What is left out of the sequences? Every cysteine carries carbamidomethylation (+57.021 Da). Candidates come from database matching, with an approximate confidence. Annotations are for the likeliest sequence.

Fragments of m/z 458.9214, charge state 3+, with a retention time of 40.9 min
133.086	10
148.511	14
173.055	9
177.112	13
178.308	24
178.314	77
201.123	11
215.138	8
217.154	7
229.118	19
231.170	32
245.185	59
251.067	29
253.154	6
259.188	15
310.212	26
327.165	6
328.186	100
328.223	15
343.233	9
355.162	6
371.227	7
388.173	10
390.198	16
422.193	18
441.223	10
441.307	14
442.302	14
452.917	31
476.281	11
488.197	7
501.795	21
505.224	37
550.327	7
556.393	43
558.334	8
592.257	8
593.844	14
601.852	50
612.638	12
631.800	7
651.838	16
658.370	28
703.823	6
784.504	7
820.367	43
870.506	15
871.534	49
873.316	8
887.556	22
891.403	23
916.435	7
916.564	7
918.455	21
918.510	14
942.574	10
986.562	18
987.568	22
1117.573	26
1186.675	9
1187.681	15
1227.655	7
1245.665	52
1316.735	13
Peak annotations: y8 (887.556) | y9 2+ (501.795) | y10 2+ (558.334) | y11 2+ (601.852) | z2 (259.188) | z5 (556.393) | z7 (784.504) | z8 (871.534) | z9 (986.562) | z10 2+ (550.327) | z11 (1186.675) | z11 2+ (593.844) | b2 (173.055) | b5 (488.197) | c4 (390.198) | c5 (505.224) | c6 (592.257) | c8 (820.367) | c9 (891.403) | c11 (1117.573) | c12 (1245.665) | z9+H (987.568) | z11+H (1187.681) | b4-H2O (355.162) | prec-H2O 3+ (452.917) | internal-SL (201.123) | internal-LD (229.118)
Top hit: GDSLDSVEALIKK
Estimated probability: 50%
Other possibilities: GDSLDSVEALLKK, probability 50%
The I/L forms fit the peaks equally well.
Measured neutral mass: 1373.742 Da

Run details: Organism(s): Homo sapiens. Sample details: material: frontal cortex; clinical group: Alzheimer disease; extract: sarkosyl-insoluble Tau fraction. The proteins were cleaved with trypsin. These are EThcD spectra acquired on Orbitrap Fusion Lumos.